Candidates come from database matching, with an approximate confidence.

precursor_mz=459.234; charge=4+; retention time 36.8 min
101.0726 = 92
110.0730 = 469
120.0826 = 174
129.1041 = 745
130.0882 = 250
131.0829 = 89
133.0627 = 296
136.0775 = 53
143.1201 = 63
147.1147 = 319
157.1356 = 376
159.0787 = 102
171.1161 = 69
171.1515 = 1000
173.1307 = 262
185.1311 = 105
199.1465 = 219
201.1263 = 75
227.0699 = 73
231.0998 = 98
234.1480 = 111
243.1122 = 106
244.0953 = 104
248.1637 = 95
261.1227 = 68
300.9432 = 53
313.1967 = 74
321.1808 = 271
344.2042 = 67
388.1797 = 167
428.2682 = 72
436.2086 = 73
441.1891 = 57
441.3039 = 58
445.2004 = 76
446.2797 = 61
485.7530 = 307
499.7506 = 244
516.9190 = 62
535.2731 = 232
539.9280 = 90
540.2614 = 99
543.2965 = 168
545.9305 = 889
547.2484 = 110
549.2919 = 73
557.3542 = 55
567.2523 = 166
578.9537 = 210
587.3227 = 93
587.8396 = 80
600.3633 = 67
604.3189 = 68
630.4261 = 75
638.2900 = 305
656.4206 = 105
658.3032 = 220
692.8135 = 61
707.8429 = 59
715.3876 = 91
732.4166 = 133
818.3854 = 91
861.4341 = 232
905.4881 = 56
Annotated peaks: a2+ (171.15) | y16+++ (545.93) | y1-H2O+ (129.10) | imm. H (110.07) | int AL-CO (157.14) | y1+ (147.11) | y6+ (638.29) | y3+ (321.18) | y1-NH3+ (130.09) | b2+ (199.15) | y17+++ (578.95) | imm. F (120.08) | y7++ (388.18) | y5+ (567.25) | y2+ (234.15) | y11++ (547.25) | int AL (185.13) | int SA (159.08) | y16++ (818.39) | int SA-CO (131.08) | y9++ (445.20) | y4+ (436.21) | int SALR (428.27) | y15+++ (516.92)
ID: VVSALRN(deam)GFGGHAMDSSK
Confidence in the match: 95%
Modifications: deamidation on N7; Formula: C77H124N24O26S; Share of listed intensity explained: 59%; Bonds covered: 12 of 17; Protein: Decarboxylating 6-phosphogluconate dehydrogenase (gnd, A0AB35G114); Residues: 285-302; Organism: Leuconostoc gelidum; Observed mass: 1832.907 Da; Order taken from the database: A4-N7, G8-F9

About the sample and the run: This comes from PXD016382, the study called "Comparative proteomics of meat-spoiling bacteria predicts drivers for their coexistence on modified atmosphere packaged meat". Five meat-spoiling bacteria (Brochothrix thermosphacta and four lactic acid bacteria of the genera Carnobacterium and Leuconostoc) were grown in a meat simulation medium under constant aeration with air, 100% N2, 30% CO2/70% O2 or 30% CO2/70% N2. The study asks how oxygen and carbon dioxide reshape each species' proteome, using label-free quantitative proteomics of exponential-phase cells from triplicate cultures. Conditions of this sample: material: bacterial cells; medium: meat simulation medium; time: exponential growth phase. The peptides come from proteins digested with trypsin. The fragmentation method was HCD, and the measurements were made on Q Exactive HF-X.